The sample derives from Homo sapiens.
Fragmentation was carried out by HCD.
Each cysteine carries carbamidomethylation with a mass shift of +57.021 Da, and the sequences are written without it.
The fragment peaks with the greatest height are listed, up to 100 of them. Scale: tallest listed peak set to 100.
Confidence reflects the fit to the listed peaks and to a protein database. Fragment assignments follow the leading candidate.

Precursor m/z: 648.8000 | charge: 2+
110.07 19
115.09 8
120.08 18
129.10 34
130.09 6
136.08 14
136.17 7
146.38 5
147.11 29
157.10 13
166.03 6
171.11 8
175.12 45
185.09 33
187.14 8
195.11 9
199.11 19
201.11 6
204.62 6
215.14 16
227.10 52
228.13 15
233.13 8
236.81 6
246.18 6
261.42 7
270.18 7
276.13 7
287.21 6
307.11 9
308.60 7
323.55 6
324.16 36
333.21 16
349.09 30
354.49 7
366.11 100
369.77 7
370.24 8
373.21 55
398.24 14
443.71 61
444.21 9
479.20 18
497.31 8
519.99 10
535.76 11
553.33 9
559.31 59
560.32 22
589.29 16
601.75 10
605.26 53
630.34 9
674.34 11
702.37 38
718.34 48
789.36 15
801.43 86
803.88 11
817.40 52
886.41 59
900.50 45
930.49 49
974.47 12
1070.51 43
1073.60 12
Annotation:
147.11	y1
246.18	y2
333.21	y3
559.31	y5
674.34	y6
789.36	y7
886.41	y8
443.71	y8++
1070.51	y10
535.76	y10++
227.10	b2
324.16	b3
129.10	y1-H2O
130.09	y1-NH3
605.26	b6-H2O
199.11	a2
Top candidate: PEPSPDDPESVK
Conf.: firm, 99%
Molecular formula: C55H85N13O23
Calculated mass: 1295.5881 Da
Error: -2.1 ppm
Share of listed intensity explained: 34%
Neutral mass: 1295.585 Da
Order not fixed by the main ion series: P1-E2, P8-E9